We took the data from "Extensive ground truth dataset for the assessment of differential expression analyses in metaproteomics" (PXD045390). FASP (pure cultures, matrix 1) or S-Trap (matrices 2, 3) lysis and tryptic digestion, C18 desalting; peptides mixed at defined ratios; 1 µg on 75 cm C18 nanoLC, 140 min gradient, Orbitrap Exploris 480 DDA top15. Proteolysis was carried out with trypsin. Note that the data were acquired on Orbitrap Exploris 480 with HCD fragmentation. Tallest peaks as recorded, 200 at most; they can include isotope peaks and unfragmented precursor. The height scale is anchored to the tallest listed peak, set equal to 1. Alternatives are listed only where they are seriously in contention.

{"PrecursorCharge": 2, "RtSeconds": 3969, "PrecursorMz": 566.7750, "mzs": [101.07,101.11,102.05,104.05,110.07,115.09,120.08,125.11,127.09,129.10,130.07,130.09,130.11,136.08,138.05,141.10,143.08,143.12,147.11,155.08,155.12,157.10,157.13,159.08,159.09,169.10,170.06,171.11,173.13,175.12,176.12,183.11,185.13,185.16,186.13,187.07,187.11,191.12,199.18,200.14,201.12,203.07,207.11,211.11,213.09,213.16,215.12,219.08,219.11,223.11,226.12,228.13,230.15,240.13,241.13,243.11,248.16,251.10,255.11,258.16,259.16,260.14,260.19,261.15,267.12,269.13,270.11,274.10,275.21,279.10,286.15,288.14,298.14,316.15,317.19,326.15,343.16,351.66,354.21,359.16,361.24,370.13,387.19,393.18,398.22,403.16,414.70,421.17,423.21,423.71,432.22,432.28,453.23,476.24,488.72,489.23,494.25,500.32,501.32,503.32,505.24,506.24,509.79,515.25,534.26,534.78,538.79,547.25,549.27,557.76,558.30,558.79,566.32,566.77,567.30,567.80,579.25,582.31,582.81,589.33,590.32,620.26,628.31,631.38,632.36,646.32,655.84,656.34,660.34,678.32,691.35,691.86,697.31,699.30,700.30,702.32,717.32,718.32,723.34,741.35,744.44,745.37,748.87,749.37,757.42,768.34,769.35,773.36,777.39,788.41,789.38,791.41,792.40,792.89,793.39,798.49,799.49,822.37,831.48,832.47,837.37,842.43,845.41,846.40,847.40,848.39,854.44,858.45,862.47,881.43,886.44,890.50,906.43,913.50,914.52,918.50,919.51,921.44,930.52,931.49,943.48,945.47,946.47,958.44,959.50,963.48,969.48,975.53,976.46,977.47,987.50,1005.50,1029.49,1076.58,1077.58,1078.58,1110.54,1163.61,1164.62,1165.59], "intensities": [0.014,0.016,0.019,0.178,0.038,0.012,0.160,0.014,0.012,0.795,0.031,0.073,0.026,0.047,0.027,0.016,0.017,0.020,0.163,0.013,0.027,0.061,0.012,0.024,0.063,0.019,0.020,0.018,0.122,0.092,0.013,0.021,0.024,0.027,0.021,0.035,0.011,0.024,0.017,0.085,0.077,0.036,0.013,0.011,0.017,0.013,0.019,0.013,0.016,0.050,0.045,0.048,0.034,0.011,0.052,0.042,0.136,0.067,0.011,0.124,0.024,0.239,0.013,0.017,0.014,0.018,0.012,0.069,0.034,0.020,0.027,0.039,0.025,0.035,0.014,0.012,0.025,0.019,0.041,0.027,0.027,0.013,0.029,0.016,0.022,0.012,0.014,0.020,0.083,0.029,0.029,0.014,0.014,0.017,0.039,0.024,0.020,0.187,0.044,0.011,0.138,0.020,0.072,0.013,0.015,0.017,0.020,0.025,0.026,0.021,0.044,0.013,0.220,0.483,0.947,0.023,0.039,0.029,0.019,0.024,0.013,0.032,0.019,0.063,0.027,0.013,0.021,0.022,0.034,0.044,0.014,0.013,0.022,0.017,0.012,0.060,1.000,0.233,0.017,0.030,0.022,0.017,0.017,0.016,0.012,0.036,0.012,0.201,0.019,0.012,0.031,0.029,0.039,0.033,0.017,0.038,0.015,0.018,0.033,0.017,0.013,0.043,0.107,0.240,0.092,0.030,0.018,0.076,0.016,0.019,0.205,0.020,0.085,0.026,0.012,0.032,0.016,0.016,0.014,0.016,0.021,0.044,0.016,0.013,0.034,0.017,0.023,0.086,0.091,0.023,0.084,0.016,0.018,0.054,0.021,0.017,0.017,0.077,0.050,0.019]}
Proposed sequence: GVMKPDGSGER
Conf.: 99%
Close rivals: none close
Modified residues: none
Calculated mass: 1131.5343 Da
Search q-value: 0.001
Observed mass: 1131.535 Da
Matched peaks: 101.11 -> immonium K, 102.05 -> immonium E, 104.05 -> immonium M, 129.10 -> a2, 130.11 -> a2 M+1, 157.10 -> b2, 175.12 -> y1, 176.12 -> y1 M+1, 260.14 -> a3, 261.15 -> a3 M+1, 270.11 -> internal-PDG, 274.10 -> internal-SGE, 286.15 -> y2-H2O, 288.14 -> b3, 359.16 -> y7 2+, 398.22 -> b4-H2O, 414.70 -> y8-NH3 2+, 423.21 -> y8 2+, 423.71 -> y8 2+ M+1, 505.24 -> y5, 506.24 -> y5 M+1, 557.76 -> p-H2O 2+, 566.77 -> p 2+, 620.26 -> y6, 628.31 -> b6, 699.30 -> y7-H2O, 700.30 -> y7-H2O M+1, 717.32 -> y7, 718.32 -> y7 M+1, 845.41 -> y8, 976.46 -> y9, 977.47 -> y9 M+1